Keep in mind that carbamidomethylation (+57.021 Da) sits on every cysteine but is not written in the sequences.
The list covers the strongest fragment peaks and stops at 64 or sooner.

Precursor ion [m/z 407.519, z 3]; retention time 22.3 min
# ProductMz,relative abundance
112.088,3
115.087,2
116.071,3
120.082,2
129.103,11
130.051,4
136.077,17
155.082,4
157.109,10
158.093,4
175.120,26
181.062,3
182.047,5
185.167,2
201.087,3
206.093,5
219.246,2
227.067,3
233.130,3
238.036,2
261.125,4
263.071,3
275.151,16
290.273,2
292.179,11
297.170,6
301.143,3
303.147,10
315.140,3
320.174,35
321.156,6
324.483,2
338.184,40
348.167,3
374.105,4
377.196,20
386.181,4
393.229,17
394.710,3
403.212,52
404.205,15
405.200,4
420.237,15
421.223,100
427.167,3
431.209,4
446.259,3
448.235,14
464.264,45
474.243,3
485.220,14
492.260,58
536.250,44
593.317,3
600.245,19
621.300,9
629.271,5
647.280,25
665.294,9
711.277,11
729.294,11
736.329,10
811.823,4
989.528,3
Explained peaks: {"175.120": "y1 +R", "338.184": "y2 +Y", "485.220": "y3 +M(+15.99)", "600.245": "y4 +D", "729.294": "y5 +E", "320.174": "b2 +RY", "421.223": "b3 +T", "492.260": "b4 +A", "621.300": "b5 +E", "736.329": "b6 +D", "157.109": "y1-H2O", "158.093": "y1-NH3", "321.156": "y2-NH3", "536.250": "y4-CH4SO", "665.294": "y5-CH4SO", "711.277": "y5-H2O", "303.147": "b2-NH3", "403.212": "b3-H2O", "292.179": "a2", "393.229": "a3", "464.264": "a4", "201.087": "int. AE", "263.071": "int. DM(+15.99)", "112.088": "imm R-NH3", "136.077": "imm Y"}
Proposed peptides:
- RYTAEDM(+15.99)YR [99%]
Theoretical neutral mass: 1219.5292 Da | Matched intensity: 72% | Source protein: Voltage-dependent calcium channel gamma-5 subunit (CACNG5, Q9UF02) | Position in protein: 203-211

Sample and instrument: Derived from Homo sapiens. Peptides were generated by digestion with trypsin. Tandem mass spectra were obtained by HCD.